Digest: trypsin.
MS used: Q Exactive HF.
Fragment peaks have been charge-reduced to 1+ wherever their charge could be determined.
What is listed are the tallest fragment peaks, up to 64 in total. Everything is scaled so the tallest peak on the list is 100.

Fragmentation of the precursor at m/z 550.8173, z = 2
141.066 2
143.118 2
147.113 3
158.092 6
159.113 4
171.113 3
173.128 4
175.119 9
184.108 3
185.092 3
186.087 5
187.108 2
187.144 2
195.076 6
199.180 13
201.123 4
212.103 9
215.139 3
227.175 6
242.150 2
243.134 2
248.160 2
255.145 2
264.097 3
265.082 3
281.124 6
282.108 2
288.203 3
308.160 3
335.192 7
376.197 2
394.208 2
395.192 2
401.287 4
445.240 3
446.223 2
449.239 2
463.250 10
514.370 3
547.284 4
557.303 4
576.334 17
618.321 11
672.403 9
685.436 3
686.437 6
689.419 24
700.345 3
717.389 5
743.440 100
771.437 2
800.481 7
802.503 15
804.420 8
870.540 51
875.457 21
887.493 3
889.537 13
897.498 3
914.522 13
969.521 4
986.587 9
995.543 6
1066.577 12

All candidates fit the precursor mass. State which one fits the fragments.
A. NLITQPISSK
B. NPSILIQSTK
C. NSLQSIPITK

The answer is B, NPSILIQSTK. Ion types: b and y; matched: 2 for A, 10 for B and 3 for C.

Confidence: almost certain
Peak annotations: y1 147.113; a2 184.108; b2-NH3 195.076; b2 212.103; y2 248.160; b3-H2O 281.124; b3-NH3 282.108; y3 335.192; b4-H2O 394.208; b4-NH3 395.192; y4-H2O 445.240; y4-NH3 446.223; y4 463.250; y5 576.334; y6 689.419; y7 802.503; y8 889.537; y9 986.587